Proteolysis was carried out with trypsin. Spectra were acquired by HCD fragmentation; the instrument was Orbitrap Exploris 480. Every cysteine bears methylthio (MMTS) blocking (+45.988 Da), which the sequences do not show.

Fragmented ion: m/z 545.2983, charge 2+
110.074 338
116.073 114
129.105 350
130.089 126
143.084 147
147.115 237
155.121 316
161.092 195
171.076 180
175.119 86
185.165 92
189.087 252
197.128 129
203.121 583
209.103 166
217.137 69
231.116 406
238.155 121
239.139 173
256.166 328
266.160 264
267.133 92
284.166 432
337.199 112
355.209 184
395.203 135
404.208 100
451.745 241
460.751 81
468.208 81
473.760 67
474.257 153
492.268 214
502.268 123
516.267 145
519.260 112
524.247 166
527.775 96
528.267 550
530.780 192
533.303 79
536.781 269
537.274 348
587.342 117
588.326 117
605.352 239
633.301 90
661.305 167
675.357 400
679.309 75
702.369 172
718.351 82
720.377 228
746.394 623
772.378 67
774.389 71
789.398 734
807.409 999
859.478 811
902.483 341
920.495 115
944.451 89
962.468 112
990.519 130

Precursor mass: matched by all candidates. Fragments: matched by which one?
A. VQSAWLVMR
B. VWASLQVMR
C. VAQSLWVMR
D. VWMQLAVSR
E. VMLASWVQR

Selected: E, VMLASWVQR.

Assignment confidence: 0.99
Peak annotations: 175.119 y(1); 588.326 y(4); 675.357 y(5); 746.394 y(6); 859.478 y(7); 990.519 y(8); 231.116 b(2); 502.268 b(5); 203.121 a(2); 536.781 prec-NH3++